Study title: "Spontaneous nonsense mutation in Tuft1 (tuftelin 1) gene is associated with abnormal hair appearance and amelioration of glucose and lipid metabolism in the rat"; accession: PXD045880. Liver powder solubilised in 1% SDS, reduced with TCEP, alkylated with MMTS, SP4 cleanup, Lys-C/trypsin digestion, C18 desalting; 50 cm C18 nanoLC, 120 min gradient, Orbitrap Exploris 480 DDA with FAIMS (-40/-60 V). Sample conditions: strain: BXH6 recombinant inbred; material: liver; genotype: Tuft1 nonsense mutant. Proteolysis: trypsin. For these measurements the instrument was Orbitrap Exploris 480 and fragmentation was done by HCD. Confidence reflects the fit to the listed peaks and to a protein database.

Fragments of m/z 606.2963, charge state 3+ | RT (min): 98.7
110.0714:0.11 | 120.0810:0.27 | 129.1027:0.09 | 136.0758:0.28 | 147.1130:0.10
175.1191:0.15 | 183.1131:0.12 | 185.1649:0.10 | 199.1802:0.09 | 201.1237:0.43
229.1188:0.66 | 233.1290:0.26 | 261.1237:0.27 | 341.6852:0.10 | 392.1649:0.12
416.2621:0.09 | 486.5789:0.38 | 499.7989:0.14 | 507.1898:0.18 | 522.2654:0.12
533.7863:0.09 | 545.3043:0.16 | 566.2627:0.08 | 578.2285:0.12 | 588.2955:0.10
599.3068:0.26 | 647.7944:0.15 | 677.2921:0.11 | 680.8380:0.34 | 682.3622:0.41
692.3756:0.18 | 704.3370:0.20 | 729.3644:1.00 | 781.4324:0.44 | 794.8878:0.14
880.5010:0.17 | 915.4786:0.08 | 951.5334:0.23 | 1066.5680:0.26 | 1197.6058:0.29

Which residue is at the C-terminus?
Arginine [R].

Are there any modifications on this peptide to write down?
Modifications to report: none.

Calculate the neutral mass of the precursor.
Result 1815.867 Da; calc: (m/z − 1.00728) × 3.

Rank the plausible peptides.
1. LDMPYMDAVVHEIQR - firm, 99%

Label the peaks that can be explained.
{"110.07": "imm H", "136.08": "imm Y", "175.12": "y1", "201.12": "a2", "229.12": "b2", "233.13": "internal PY-28", "261.12": "internal PY", "341.69": "y5^2", "392.16": "internal MPY", "416.26": "y3", "486.58": "y12^3", "507.19": "internal DMPY", "533.79": "y9^2", "545.30": "y4", "578.23": "internal PYMDA", "599.31": "y10^2", "677.29": "internal PYMDAV", "680.84": "y11^2", "682.36": "y5", "729.36": "y12^2", "781.43": "y6", "794.89": "y13^2", "880.50": "y7", "951.53": "y8", "1066.57": "y9", "1197.61": "y10"}